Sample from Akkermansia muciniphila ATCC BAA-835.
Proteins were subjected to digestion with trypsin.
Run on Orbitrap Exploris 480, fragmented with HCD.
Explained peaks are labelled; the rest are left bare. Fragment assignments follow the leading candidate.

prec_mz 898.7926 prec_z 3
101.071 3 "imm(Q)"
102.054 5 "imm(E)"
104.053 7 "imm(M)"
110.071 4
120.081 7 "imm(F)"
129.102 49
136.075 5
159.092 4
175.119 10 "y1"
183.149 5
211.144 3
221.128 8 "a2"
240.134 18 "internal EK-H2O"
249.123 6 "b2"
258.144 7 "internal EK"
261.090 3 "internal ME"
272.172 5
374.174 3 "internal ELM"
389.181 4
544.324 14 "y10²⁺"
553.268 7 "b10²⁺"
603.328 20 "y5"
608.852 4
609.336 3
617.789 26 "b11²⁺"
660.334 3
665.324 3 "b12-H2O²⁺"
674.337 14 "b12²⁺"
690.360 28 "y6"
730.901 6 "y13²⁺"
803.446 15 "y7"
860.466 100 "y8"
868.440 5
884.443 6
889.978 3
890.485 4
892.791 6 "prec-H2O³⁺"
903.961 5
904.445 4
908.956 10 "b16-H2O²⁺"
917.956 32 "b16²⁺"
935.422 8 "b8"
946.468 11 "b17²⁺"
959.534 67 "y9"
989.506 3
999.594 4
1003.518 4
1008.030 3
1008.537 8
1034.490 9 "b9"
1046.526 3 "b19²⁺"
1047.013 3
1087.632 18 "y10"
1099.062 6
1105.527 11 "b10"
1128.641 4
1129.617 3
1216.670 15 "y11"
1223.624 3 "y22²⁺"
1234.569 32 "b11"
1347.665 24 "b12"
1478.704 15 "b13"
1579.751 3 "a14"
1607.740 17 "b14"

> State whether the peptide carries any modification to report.
Modifications to report: none.

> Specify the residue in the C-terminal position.
The residue is arginine (R).

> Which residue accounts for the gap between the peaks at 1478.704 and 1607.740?
The peaks are 129.036 apart, matching glutamate (E) with residue mass 129.043.

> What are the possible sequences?
TFAQTRDDVAELMEKVGLSPSLMR (99%)